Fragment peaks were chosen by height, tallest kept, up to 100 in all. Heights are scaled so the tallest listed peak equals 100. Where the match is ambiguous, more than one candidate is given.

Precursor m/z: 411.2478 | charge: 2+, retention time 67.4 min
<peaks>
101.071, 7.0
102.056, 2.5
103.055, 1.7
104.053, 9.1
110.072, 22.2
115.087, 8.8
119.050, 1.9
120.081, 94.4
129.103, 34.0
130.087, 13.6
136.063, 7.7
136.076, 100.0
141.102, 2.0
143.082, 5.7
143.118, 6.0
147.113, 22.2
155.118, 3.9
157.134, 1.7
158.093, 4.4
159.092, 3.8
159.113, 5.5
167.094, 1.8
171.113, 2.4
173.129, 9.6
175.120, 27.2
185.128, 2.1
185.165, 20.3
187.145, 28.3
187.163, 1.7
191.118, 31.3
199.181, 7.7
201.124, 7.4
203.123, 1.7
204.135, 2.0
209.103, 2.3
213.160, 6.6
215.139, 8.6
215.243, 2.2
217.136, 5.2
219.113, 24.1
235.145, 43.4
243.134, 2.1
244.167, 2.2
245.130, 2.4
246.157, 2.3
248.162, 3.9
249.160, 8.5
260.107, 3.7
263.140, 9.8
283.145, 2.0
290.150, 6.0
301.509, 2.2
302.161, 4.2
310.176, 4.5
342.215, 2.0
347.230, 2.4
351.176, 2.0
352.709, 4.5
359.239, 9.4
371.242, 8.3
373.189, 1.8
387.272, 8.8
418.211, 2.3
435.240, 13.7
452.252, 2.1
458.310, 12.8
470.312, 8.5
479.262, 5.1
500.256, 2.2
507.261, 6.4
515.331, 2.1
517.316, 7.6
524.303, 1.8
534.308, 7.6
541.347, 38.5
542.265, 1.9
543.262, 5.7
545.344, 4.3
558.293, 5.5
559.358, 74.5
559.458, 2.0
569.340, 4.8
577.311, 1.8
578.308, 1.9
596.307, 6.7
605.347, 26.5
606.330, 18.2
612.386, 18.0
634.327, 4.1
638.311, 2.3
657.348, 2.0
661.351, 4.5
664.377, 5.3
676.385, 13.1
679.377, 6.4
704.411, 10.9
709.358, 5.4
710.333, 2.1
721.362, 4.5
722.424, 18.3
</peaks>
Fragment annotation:
y1 +R 175.120
y2 +A 246.157
y3 +L 359.239
y4 +V 458.310
y5 +T 559.358
y6 +Y 722.424
b2 +VY 263.140
y1-NH3 158.093
y3-NH3 342.215
y5-H2O 541.347
y6-H2O 704.411
y6-H2O²⁺ 352.709
b2-H2O 245.130
a2 235.145
imm Y 136.076
Best candidate: VYTVLAR
How sure: 99%
Other candidates: none close
PTMs: none | Precursor mass error: +0.4 ppm | Explained intensity: 34% | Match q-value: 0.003 | Specificity: one end was not made by the enzyme | Order not shown by the fragments: none

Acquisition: Experimental condition: organism: Gallus gallus; fraction: high-pH fraction 7. Protein cleavage by trypsin. MS/MS on Q Exactive, fragmentation by HCD.